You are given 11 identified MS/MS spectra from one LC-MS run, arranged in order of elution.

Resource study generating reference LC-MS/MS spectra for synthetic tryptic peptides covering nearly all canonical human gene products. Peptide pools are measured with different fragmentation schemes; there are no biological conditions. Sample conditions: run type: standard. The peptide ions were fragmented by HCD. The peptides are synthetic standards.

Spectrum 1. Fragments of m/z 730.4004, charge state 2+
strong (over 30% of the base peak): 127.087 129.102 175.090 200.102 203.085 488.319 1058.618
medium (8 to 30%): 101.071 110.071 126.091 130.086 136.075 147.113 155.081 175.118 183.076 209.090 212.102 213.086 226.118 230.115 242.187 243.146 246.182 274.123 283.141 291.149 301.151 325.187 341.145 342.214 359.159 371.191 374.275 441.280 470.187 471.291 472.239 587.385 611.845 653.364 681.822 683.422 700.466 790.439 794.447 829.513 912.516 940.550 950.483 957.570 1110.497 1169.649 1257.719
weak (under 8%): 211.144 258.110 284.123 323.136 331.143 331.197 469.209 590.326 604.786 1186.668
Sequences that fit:
1. AMAQTQELVNKVK - 99%
Chemical formula: C62H110N18O20S; Precursor mass error: -0.1 ppm
Annotated peaks: a2 (175.090), b2 (203.085), y9 (1058.618), y1-H2O (129.102), y4 (488.319), internal-AQ (200.102), internal-NK (243.146), y1 (147.113), y6 (700.466), y5 (587.385), y7 (829.513), b3 (274.123), internal-VNK (342.214), y2 (246.182), y8 (957.570), internal-QT (230.115), y1-NH3 (130.086), y11 (1257.719), y8-NH3 (940.550), internal-TQEL (472.239), imm(Q) (101.071), y3 (374.275), y4-NH3 (471.291), internal-QT-H2O (212.102), internal-AQT-H2O (283.141), y10-NH3 (1169.649), internal-VNKV (441.280), internal-QEL (371.191), internal-AQT (301.151), internal-MAQ (331.143), y10 (1186.668), internal-QE (258.110)

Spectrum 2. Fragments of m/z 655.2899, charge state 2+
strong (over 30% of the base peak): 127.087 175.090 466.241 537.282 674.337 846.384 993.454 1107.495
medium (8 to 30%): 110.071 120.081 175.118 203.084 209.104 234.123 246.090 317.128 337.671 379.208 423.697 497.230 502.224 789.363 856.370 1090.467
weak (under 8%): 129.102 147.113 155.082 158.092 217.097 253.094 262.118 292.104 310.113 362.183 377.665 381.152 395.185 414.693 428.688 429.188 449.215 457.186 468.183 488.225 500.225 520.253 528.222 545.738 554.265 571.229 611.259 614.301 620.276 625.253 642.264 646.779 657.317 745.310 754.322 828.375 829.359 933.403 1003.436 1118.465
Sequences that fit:
1. AMNFGDHASGFR - 99%
Chemical formula: C56H80N18O17S; Precursor mass error: -1.3 ppm
Annotated peaks: y6 (674.337), y8 (846.384), a2 (175.090), y5 (537.282), y4 (466.241), y9 (993.454), y10 (1107.495), b2 (203.084), imm(F) (120.081), y1 (175.118), y6 2+ (337.671), internal-NF-CO (234.123), imm(H) (110.071), b3 (317.128), y9 2+ (497.230), y7 (789.363), internal-MN (246.090), y8 2+ (423.697), y3 (379.208), y10-NH3 (1090.467), internal-HA (209.104), internal-GDH (310.113), internal-NF (262.118), y8-H2O (828.375), y8-NH3 (829.359), y10-NH3 2+ (545.738), y7 2+ (395.185), internal-GDHA (381.152), y9-H2O 2+ (488.225), y4-NH3 (449.215), y1-NH3 (158.092), y8-H2O 2+ (414.693), y5-NH3 (520.253), b9-H2O 2+ (457.186), y3-NH3 (362.183), internal-DH (253.094), y11-NH3 2+ (611.259), precursor-NH3 2+ (646.779)

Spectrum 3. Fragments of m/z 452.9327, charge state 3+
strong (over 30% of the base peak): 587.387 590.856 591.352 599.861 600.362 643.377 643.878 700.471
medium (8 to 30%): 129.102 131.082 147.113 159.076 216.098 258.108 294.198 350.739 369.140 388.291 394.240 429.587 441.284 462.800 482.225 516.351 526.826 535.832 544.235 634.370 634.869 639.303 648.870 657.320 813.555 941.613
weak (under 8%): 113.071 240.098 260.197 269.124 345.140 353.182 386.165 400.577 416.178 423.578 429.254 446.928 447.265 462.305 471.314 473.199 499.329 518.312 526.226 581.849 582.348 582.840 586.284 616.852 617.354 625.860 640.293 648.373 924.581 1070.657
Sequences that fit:
1. ASQEQLIAQKLK - 99%
Chemical formula: C59H105N17O19; Precursor mass error: -0.7 ppm
Annotated peaks: y5 (587.387), y10-NH3 2+ (591.352), y11 2+ isotope (643.878), y11 2+ (643.377), y6 (700.471), y10 2+ isotope (600.362), y10 2+ (599.861), y10-H2O 2+ (590.856), y9 2+ (535.832), a2 (131.082), b2 (159.076), y9-H2O 2+ (526.826), y7 (813.555), y11-NH3 2+ (634.869), y4 (516.351), b6 (657.320), y8-NH3 2+ (462.800), internal-SQ (216.098), b5 (544.235), y3 (388.291), internal-QE (258.108), y5 2+ (294.198), y11-H2O 2+ (634.370), y1 (147.113), y8 (941.613), internal-IAQK (441.284), y6 2+ (350.739), b6-H2O (639.303), y1-H2O (129.102), y11 3+ isotope (429.587), y2 (260.197), y11 3+ (429.254), y9 (1070.657), b6-NH3 (640.293), internal-QE-H2O (240.098), y8 2+ (471.314), precursor-H2O 3+ isotope (447.265), b5-H2O (526.226), precursor-H2O 3+ (446.928), y4-NH3 (499.329), internal-QEQ (386.165), b4 (416.178), internal-SQE (345.140), y8-NH3 (924.581), b3-H2O (269.124), internal-SQEQ (473.199)

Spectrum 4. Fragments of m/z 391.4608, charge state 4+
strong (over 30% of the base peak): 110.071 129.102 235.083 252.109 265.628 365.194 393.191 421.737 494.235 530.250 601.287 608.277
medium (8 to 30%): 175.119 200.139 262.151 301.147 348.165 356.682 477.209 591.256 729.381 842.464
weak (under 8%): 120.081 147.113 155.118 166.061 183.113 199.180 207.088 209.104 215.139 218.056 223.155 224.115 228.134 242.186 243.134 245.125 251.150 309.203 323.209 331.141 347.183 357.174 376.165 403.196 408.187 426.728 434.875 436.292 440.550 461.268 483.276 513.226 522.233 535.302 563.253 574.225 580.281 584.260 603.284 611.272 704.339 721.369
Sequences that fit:
1. NHIENILKAHMSR - 99%
Chemical formula: C66H111N23O19S; Precursor mass error: -0.4 ppm
Annotated peaks: y5 (601.287), b3 (365.194), b2 (252.109), y4 (530.250), y3 (393.191), y7 2+ (421.737), b2-NH3 (235.083), y4 2+ (265.628), imm(H) (110.071), b5 (608.277), b4 (494.235), y2 (262.151), y6 (729.381), y5 2+ (301.147), y1 (175.119), internal-KA (200.139), b3-NH3 (348.165), y7 (842.464), b4-NH3 (477.209), y6-NH3 2+ (356.682), b5-NH3 (591.256), internal-AH (209.104), internal-LK (242.186), internal-IEN (357.174), internal-HI (251.150), internal-NI (228.134), b3-H2O (347.183), y2-NH3 (245.125), b6 (721.369), a2 (224.115), y5-NH3 (584.260), internal-HI-CO (223.155), y9 2+ (535.302), y3-NH3 (376.165), a5 (580.281), b6-NH3 (704.339), internal-IE-CO (215.139), y4-NH3 (513.226), internal-IE (243.134)

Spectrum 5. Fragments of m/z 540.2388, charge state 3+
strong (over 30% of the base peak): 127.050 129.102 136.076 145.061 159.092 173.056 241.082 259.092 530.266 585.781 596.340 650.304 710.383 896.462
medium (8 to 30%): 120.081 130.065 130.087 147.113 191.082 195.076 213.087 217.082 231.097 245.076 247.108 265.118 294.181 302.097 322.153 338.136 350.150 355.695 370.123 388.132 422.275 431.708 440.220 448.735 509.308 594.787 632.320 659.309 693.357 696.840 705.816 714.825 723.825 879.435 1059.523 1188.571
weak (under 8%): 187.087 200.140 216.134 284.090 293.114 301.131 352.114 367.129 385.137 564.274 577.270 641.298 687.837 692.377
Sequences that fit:
1. GDEEEYWNSSKFK - 99%
Chemical formula: C72H99N17O26; Precursor mass error: -0.1 ppm
Annotated peaks: y6 (710.383), y7 (896.462), imm(W) (159.092), b2 (173.056), imm(Y) (136.076), y5 (596.340), y8 2+ (530.266), internal-EE-H2O (241.082), y9-H2O 2+ (585.781), a2 (145.061), internal-EE (259.092), y1-H2O (129.102), y10-H2O 2+ (650.304), y11-H2O 2+ (714.825), y7 2+ (448.735), y10 2+ (659.309), y8 (1059.523), y2 (294.181), y9 2+ (594.787), y1 (147.113), y6-NH3 (693.357), y4 (509.308), internal-EY-CO (265.118), y11 2+ (723.825), internal-EE-CO (231.097), y7-NH3 2+ (440.220), internal-DE-CO (217.082), b3 (302.097), internal-YW (350.150), internal-EEE-H2O (370.123), imm(F) (120.081), y1-NH3 (130.087), y7-NH3 (879.435), internal-YW-CO (322.153), internal-DE (245.076), y6 2+ (355.695), internal-EEE (388.132), y3 (422.275), y9 (1188.571), internal-EY (293.114), internal-WN (301.131), internal-SK (216.134), y6-H2O (692.377), b3-H2O (284.090)

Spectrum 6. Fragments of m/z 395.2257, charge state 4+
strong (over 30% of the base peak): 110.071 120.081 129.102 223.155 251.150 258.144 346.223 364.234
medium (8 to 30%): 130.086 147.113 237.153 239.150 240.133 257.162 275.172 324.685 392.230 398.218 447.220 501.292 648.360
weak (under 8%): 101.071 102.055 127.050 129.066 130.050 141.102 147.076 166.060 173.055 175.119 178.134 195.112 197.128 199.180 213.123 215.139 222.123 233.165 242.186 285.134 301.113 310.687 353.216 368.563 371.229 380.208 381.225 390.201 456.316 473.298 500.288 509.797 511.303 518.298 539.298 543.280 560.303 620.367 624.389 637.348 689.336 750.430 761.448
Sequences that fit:
1. HLIHFLKEIGDQK - 99%
Chemical formula: C73H116N20O19; Precursor mass error: +0.7 ppm
Annotated peaks: imm(H) (110.071), y1-H2O (129.102), b2 (251.150), imm(F) (120.081), b3-H2O (346.223), y2-NH3 (258.144), b3 (364.234), a2 (223.155), b4 (501.292), y2-H2O (257.162), y4 (447.220), internal-IHF (398.218), y1-NH3 (130.086), y2 (275.172), y1 (147.113), b5 (648.360), b5 2+ (324.685), internal-HF (285.134), a4 (473.298), imm(E) (102.055), internal-LK (242.186), internal-LIHF (511.303), internal-FLKE (518.298), y5 (560.303), b6 (761.448), imm(Q) (101.071), y9 2+ (539.298), internal-GD (173.055), internal-LKE (371.229), a5 (620.367), internal-GDQ (301.113), internal-LKE-H2O (353.216), b6 2+ (381.225), b8 2+ (509.797), y3 (390.201), y5-NH3 (543.280), y6 (689.336)

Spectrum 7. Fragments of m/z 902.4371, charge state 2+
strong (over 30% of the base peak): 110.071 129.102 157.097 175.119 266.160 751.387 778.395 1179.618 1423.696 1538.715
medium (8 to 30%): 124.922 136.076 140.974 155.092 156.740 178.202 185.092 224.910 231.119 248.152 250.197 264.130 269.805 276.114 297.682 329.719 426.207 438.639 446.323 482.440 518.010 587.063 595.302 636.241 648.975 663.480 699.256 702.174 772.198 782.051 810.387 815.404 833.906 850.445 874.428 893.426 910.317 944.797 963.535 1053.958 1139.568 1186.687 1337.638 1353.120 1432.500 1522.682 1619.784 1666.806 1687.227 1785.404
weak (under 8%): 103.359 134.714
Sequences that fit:
1. HKDEDSELVGVYAWR - 99%
Chemical formula: C80H118N22O26; Precursor mass error: +0.5 ppm
Annotated peaks: imm(H) (110.071), y13 (1538.715), internal-VG-CO (129.102), y10 (1179.618), b2 (266.160), y6 (751.387), internal-VG (157.097), y1 (175.119), y12 (1423.696), b2-H2O (248.152), y8 (963.535), y14 2+ (833.906), y4 (595.302), y7 (850.445), precursor-H2O 2+ (893.426), y14 (1666.806), imm(Y) (136.076)

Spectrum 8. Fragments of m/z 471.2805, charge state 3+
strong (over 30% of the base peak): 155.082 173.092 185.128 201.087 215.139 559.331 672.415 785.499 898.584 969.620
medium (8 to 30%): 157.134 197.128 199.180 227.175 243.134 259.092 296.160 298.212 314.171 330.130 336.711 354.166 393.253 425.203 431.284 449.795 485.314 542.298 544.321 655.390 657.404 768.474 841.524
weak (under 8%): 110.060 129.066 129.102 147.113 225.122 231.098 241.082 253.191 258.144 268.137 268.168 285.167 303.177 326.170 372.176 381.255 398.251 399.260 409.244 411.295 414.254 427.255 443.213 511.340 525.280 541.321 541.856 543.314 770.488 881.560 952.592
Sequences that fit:
1. AEEIALLIQRQK - 99%
Chemical formula: C62H110N18O19; Precursor mass error: +0.1 ppm
Annotated peaks: a2 (173.092), y5 (672.415), y6 (785.499), internal-EI-CO (215.139), y4 (559.331), b2 (201.087), y8 (969.620), y7 (898.584), internal-IA (185.128), internal-IA-CO (157.134), internal-EIA (314.171), internal-EI (243.134), internal-IAL (298.212), y8 2+ (485.314), y6 2+ (393.253), internal-LL-CO (199.180), internal-EE (259.092), y7 2+ (449.795), y5-NH3 (655.390), y6-NH3 (768.474), internal-EIA-H2O (296.160), internal-EEI-H2O (354.166), y5 2+ (336.711), b3 (330.130), b4-H2O (425.203), internal-LL (227.175), internal-EE-H2O (241.082), internal-EIAL (427.255), y8-NH3 (952.592), internal-EE-CO (231.098), y4-H2O (541.321), internal-EI-H2O (225.122), internal-IQR (398.251), y9 2+ (541.856), y1-H2O (129.102), y7-NH3 (881.560), internal-EEI (372.176), b4 (443.213), y2-NH3 (258.144), y1 (147.113), internal-QR (285.167), internal-IALL (411.295)

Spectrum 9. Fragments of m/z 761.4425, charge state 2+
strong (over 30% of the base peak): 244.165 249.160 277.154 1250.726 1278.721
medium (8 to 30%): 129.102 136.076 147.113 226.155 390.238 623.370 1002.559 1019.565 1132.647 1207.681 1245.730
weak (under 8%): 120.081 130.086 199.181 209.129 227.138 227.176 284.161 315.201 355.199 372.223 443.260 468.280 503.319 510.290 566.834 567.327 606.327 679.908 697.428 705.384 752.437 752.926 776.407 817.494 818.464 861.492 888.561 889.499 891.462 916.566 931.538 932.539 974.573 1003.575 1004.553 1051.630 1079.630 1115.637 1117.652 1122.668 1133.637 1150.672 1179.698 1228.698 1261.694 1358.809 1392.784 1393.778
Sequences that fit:
1. YLLLSARVYAGAPK - 99%
Chemical formula: C72H116N18O18; Precursor mass error: -0.7 ppm
Annotated peaks: y2 (244.165), b12 (1278.721), a12 (1250.726), b2 (277.154), a2 (249.160), y10 (1019.565), y12 (1245.730), y11 (1132.647), y2-H2O (226.155), b11 (1207.681), imm(Y) (136.076), y1-H2O (129.102), y12 2+ (623.370), y1 (147.113), b3 (390.238), b10 (1150.672), y4 (372.223), y13 2+ (679.908), y3 (315.201), y9 (932.539), b9 (1079.630), y11-NH3 (1115.637), b10-NH3 (1133.637), y5 (443.260), y4-NH3 (355.199), y8 (861.492), y11 2+ (566.834), a10 (1122.668), y12-NH3 (1228.698), b7 (817.494), b8 (916.566), y6 (606.327), y1-NH3 (130.086), y10 2+ (510.290), internal-LL-CO (199.181), y2-NH3 (227.138), internal-LL (227.176), a8 (888.561), precursor-H2O 2+ (752.437), y13 (1358.809), a9 (1051.630), precursor-NH3 2+ (752.926), y7 (705.384), b10-NH3 2+ (567.327), b4 (503.319), b12-NH3 (1261.694)

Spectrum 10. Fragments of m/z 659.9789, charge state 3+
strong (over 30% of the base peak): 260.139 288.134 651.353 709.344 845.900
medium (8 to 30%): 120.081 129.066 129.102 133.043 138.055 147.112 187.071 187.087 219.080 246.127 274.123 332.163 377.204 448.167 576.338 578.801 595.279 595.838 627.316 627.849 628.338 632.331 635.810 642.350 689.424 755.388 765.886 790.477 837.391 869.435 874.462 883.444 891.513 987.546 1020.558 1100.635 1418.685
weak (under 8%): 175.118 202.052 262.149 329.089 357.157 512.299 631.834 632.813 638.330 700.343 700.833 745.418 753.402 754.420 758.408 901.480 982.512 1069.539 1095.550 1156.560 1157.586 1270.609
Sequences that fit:
1. TWC(cam)IFNSSVQQDHLSR - 99%
Chemical formula: C85H128N26O27S; Precursor mass error: -0.7 ppm
Annotated peaks: y14 2+ (845.900), y12 2+ (709.344), a2 (260.139), b2 (288.134), y13 2+ (765.886), internal-C(cam)I-CO (246.127), y7 (883.444), y11 2+ (635.810), y14-NH3 2+ (837.391), imm(C(cam)) (133.043), b3 (448.167), internal-C(cam)I (274.123), y5 (627.316), y6 (755.388), imm(F) (120.081), y4 (512.299), y12-NH3 2+ (700.833), y8 (982.512), y10 (1156.560), y12-H2O 2+ (700.343), y1 (175.118), y2 (262.149), y9 (1069.539), y11 (1270.609)

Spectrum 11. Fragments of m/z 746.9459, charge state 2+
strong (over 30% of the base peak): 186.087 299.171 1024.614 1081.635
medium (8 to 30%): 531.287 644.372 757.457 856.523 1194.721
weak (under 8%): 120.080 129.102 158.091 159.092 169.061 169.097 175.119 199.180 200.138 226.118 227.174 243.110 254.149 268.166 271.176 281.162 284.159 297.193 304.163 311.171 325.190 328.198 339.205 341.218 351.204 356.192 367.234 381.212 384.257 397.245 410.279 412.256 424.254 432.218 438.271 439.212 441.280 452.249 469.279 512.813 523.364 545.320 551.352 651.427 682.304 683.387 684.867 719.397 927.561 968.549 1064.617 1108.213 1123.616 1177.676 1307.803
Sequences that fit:
1. ANLLGPAVLLVQER - 99%
Chemical formula: C67H117N19O19; Precursor mass error: -0.0 ppm
Annotated peaks: y10 (1081.635), y9 (1024.614), b2 (186.087), b3 (299.171), y11 (1194.721), y6 (757.457), y5 (644.372), y7 (856.523), y4 (531.287), y3 (432.218), b2-NH3 (169.061), y1 (175.119), y8 (927.561), a3 (271.176), y9 2+ (512.813), b5-NH3 (452.249), b5 (469.279), a5 (441.280), internal-LGP (268.166), internal-PA (169.097), internal-LL-CO (199.180), y12 (1307.803), a4 (384.257), internal-LL (227.174), internal-GPA (226.118), internal-GPAV (325.190), y10-NH3 (1064.617), b4 (412.256), y2 (304.163), b3-H2O (281.162), internal-NLL (341.218), internal-LGPA (339.205), a2 (158.091)